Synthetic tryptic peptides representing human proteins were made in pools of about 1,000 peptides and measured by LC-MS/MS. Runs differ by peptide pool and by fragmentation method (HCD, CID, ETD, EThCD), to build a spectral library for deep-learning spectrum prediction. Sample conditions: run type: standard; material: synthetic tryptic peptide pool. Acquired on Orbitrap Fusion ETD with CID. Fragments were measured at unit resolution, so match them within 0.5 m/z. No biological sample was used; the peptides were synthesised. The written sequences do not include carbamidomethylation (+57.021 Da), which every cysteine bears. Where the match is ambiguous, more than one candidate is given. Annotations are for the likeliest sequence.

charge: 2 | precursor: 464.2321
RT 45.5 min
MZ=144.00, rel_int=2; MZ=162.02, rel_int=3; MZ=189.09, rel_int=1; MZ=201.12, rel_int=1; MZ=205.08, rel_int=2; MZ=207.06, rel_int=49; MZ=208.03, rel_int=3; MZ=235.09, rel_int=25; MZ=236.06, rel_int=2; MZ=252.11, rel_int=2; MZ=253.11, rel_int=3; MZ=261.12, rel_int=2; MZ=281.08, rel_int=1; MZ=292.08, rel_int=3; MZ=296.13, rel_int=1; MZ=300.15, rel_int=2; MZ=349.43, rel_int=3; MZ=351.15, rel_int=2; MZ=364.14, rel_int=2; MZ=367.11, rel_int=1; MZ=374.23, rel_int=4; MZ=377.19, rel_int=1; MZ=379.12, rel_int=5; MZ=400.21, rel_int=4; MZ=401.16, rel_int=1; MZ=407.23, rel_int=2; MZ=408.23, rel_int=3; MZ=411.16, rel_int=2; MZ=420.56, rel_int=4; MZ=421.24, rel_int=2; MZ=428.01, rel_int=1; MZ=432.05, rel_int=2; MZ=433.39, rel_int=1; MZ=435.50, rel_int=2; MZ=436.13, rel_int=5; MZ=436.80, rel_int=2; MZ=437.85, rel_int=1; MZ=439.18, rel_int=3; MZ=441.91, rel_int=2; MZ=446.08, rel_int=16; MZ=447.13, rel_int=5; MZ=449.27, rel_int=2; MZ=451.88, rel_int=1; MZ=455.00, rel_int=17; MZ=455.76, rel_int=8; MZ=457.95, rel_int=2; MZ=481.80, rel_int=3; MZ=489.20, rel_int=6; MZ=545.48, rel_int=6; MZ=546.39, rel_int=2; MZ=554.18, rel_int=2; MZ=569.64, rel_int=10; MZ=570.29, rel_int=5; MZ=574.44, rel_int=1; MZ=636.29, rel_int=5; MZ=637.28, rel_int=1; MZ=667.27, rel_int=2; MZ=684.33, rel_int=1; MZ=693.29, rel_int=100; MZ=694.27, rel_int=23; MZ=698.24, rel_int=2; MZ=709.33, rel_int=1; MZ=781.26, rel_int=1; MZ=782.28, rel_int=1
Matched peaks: y2 +NK (261.12); y3 +I (374.23); y4 +D (489.20); y5 +F (636.29); y6 +G (693.29); b2 +SF (235.09); b3 +G (292.08); b4 +F (439.18); b5 +D (554.18); b6 +I (667.27); a2 (207.06); a4 (411.16); precursor-18^2+ (455.00); y5 isotope (637.28); y6 isotope (694.27)
Potential peptides:
  SFGFDINK [0.99]
Mods: none; Chemical formula: C43H62N10O13; Calculated monoisotopic mass: 926.4498 Da; Share of listed intensity explained: 64%; Cleavages seen: 5 of 7; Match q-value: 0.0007; Neutral mass: 926.450 Da; Peptide ends: one end was not made by the enzyme